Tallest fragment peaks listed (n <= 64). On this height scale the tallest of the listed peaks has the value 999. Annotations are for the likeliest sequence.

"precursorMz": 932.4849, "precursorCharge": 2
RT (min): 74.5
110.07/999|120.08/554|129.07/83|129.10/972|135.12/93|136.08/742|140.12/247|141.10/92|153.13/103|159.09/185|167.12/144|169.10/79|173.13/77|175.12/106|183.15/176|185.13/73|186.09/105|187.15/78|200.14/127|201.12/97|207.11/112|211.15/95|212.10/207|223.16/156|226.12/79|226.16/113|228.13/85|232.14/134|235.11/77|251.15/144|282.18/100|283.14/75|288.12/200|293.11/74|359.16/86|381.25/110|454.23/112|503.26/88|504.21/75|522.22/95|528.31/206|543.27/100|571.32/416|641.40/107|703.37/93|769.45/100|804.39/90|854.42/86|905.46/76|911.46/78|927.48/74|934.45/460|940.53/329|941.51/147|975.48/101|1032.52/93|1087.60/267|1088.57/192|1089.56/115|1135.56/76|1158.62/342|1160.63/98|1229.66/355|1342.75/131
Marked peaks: 153.13 y(1), 282.18 y(2), 381.25 y(3), 528.31 y(4), 641.40 y(5), 769.45 y(7), 940.53 y(9), 1087.60 y(10), 1158.62 y(11), 1229.66 y(12), 1342.75 y(13), 235.11 b(2), 522.22 b(5), 135.12 y(1)-H2O, 504.21 b(5)-H2O, 207.11 a(2), 288.12 internal SEA, 120.08 immonium F, 136.08 immonium Y
Rank 1: AYSEALAAFGNGALFVEK(+6.02) (0.99)
Monoisotopic mass: 1862.9510 Da
Matched intensity: 36%
Cleavages seen: 12 of 17
Precursor neutral mass: 1862.955 Da
Residues whose order the peaks leave open: A1-Y2, S3-A5, G10-N11, G12-A13

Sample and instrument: The origin of the sample is Mus musculus. Enzyme: trypsin. Data were collected with HCD fragmentation on Orbitrap Exploris 480.